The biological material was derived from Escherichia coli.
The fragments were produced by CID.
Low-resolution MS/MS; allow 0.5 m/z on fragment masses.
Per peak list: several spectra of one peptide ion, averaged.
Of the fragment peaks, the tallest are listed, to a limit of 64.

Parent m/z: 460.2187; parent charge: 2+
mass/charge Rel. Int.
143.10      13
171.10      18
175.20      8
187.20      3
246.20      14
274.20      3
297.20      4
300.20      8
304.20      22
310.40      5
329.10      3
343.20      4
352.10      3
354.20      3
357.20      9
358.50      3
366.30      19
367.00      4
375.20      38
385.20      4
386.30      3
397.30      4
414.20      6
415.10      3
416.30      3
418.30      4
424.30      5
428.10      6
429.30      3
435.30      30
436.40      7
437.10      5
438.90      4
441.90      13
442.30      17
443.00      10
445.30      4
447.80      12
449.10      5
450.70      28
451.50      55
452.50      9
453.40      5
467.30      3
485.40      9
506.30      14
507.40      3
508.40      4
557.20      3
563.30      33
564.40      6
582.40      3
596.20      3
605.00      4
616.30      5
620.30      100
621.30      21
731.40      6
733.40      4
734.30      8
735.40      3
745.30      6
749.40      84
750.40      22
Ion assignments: 620.30: y6 | 749.40: y7 | 451.50: p-H2O(2+) | 375.20: y7(2+) | 563.30: y5 | 435.30: y3 | 750.40: y7 iso1 | 304.20: y2 | 621.30: y6 iso1 | 366.30: y7-H2O(2+) | 171.10: b2 | 506.30: y4 | 143.10: a2 | 357.20: b4 | 485.40: b6 | 300.20: b3 | 175.20: y1 | 436.40: y3 iso1 | 414.20: b5 | 564.40: y5 iso1 | 745.30: b8 | 731.40: y7-H2O | 616.30: b7 | 418.30: y3-NH3 | 507.40: y4 iso1 | 467.30: b6-H2O
First choice: GLEGGAMER
Assignment confidence: 0.99
Other possibilities: nothing close
Molecular formula: C36H62N12O14S | Monoisotopic mass: 918.4229 Da | Share of listed intensity explained: 71% | Backbone bonds with an ion: 7 of 8 | Taxon: Escherichia coli | Order taken from the database: G1-L2